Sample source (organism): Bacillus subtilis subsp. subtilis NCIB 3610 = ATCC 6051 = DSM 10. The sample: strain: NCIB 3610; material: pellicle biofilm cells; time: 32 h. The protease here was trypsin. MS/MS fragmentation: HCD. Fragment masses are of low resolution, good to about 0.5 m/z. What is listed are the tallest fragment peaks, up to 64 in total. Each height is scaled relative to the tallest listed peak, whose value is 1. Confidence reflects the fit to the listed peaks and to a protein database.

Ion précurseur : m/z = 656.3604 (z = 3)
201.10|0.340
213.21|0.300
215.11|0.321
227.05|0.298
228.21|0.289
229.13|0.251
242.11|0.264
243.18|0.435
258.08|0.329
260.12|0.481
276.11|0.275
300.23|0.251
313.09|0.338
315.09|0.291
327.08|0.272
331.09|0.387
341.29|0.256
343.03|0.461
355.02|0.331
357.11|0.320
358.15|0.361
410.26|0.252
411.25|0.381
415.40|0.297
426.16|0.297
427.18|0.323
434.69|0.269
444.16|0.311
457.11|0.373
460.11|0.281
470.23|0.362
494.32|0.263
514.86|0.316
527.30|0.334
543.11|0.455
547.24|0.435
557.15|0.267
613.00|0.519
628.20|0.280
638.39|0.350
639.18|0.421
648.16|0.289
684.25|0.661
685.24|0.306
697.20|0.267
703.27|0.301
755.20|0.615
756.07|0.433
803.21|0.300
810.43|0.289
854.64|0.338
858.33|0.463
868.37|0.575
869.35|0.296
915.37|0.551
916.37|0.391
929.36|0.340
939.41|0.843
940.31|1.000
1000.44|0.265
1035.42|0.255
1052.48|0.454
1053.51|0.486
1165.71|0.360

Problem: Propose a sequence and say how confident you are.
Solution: MKAEGADVIIALAHTGIEK - confident, 99%

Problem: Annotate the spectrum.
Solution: 939.41 = y9+, 684.25 = y6+, 755.20 = y7+, 868.37 = y8+, 915.37 = b9+, 260.12 = b2+, 1052.48 = y10+, 547.24 = y5+, 916.37 = b9+ isotope, 331.09 = b3+, 470.23 = y9++, 1165.71 = y11+, 854.64 = y17++, 527.30 = y10++ or b16+++, 514.86 = b10++, 685.24 = y6+ isotope, 703.27 = b7+, 869.35 = y8+ isotope, 810.43 = y16-NH3++ or y16-H2O++, 460.11 = b4+, 276.11 = y2+, 434.69 = y8++, 242.11 = b2-H2O+

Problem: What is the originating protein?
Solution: Trifunctional nucleotide phosphoesterase protein YfkN (yfkN, O34313), residues 236 to 254.